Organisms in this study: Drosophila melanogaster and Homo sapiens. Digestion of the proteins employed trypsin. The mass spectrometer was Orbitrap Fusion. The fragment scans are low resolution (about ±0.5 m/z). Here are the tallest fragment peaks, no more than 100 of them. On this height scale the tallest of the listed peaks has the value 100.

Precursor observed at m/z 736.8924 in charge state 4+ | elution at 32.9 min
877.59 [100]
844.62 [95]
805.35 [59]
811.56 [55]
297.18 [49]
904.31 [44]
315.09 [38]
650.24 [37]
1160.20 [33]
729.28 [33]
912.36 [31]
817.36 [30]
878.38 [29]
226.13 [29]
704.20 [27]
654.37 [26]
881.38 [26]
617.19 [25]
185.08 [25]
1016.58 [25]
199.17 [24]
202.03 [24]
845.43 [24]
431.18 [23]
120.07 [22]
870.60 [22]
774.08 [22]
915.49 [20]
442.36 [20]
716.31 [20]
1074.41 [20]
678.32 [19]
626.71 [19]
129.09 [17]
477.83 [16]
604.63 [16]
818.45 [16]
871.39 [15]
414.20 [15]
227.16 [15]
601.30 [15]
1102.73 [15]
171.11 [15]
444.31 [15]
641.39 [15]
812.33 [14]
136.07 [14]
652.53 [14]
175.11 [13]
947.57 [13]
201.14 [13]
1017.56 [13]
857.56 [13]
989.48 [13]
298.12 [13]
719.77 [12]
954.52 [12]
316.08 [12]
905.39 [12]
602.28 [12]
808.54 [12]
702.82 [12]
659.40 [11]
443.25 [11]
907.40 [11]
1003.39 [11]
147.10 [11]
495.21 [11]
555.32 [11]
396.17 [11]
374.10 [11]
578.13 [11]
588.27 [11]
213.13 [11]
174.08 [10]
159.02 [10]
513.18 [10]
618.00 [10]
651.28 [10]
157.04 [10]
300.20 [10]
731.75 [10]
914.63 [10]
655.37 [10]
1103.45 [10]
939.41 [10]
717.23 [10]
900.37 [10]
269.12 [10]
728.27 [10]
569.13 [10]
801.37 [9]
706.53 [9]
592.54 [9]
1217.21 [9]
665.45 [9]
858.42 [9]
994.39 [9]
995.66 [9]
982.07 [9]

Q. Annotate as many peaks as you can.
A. 120.07 is Imm-F, 136.07 is Imm-Y, 157.04 is y1-H2O, 159.02 is Imm-W, 174.08 is a2, 175.11 is y1, 202.03 is b2, 297.18 is b3-H2O, 315.09 is b3, 396.17 is b4-H2O, 414.20 is b4, 442.36 is y4, 495.21 is b5-H2O, 513.18 is b5, 555.32 is y5, 654.37 is y6, 655.37 is y6 isotope, 811.56 is y20^3, 817.36 is y7, 818.45 is y7 isotope, 844.62 is y21^3, 877.59 is y22^3, 954.52 is y8, 1016.58 is y16^2, 1102.73 is y18^2, 1160.20 is y19^2

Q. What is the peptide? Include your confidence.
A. NSIVVIDATPFRQWYEAHYVLPLGR (99%)

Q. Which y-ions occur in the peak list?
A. y1, y4, y5, y6, y7, y8, y16, y18, y19, y20, y21 and y22.

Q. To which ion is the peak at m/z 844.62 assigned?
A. It is y21^3 at m/z 844.62: the last 21 residues (VIDATPFRQWYEAHYVLPLGR), charge 3+.

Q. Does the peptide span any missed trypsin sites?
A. 1; cleavage was missed after R12.

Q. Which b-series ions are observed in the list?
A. b2, b3, b4 and b5.